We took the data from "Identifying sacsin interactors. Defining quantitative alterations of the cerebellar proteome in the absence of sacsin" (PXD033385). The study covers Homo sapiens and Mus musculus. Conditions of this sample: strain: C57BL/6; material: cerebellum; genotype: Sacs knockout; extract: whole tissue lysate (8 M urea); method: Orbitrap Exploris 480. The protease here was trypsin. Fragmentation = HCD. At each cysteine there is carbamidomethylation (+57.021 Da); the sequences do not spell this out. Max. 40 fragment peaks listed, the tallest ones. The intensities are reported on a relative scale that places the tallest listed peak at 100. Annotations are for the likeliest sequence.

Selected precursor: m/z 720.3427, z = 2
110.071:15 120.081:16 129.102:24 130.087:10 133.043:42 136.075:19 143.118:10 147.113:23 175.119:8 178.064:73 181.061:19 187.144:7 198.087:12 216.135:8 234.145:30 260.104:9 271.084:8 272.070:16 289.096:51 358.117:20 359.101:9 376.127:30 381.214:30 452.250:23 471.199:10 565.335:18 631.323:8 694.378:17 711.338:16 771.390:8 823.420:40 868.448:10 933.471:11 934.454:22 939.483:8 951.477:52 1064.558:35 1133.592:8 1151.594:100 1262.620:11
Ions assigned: 147.113 y1 +K, 234.145 y2 +S, 381.214 y3 +F, 452.250 y4 +A, 565.335 y5 +L, 694.378 y6 +E, 823.420 y7 +E, 951.477 y8 +Q, 1064.558 y9 +L, 1151.594 y10 +S, 289.096 b2 +CQ, 376.127 b3 +S, 129.102 y1-H2O, 130.087 y1-NH3, 216.135 y2-H2O, 933.471 y8-H2O, 934.454 y8-NH3, 1133.592 y10-H2O, 1262.620 y11-NH3, 631.323 y11-H2O++, 271.084 b2-H2O, 272.070 b2-NH3, 358.117 b3-H2O, 359.101 b3-NH3, 471.199 b4-H2O, 133.043 a1, 711.338 prec-H2O++, 120.081 immonium F
Likeliest peptide: CQSLQEELAFSK
Certainty: very high
Next best: none in contention
Modifications: only the fixed ones
Calculated monoisotopic mass: 1438.6762 Da
Matched intensity: 78%
From protein: Lamin-B2 (Lmnb2, P21619)
Position in protein: 190-201
Measured neutral mass: 1438.671 Da
Stretches of unproven order: C1-Q2